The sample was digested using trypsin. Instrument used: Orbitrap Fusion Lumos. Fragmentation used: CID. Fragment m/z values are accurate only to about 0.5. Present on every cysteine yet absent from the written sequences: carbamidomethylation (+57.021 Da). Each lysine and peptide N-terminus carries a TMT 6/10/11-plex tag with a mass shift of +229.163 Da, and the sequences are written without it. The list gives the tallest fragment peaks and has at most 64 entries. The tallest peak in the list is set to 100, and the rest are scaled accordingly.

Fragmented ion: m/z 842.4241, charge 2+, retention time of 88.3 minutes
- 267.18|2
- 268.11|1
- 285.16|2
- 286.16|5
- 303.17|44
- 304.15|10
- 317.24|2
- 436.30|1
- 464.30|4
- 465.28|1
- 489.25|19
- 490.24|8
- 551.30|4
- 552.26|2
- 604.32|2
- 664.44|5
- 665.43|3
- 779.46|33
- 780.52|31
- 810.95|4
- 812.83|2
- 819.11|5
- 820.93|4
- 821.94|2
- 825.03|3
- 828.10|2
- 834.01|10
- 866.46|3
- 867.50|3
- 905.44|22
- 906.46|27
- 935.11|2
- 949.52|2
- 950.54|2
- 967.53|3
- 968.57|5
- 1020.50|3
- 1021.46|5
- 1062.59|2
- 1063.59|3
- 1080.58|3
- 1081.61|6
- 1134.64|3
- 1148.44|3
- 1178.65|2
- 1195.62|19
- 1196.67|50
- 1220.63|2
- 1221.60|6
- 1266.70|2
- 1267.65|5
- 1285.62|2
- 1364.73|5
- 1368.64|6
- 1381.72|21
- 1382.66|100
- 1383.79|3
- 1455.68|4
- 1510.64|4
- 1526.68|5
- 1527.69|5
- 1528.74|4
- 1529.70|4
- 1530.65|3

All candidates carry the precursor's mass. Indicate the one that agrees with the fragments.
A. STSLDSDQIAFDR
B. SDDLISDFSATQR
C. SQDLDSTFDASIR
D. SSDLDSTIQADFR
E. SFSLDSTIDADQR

Best fit: E
Matched b and y ions: 4 for A, 3 for B, 1 for C, 3 for D and 17 for E.

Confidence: 0.99
Peak identities: 285.16: y2-H2O | 286.16: y2-NH3 | 303.17: y2 | 317.24: b1 | 436.30: a2 | 464.30: b2 | 465.28: b2 isotope | 489.25: y4 | 490.24: y4 isotope | 551.30: b3 | 604.32: y5 | 664.44: b4 | 665.43: b4 isotope | 779.46: b5 | 866.46: b6 | 905.44: y8 | 949.52: b7-H2O | 967.53: b7 | 1020.50: y9 | 1062.59: b8-H2O | 1063.59: b8-NH3 | 1080.58: b8 | 1195.62: b9 | 1220.63: y11 | 1266.70: b10 | 1381.72: b11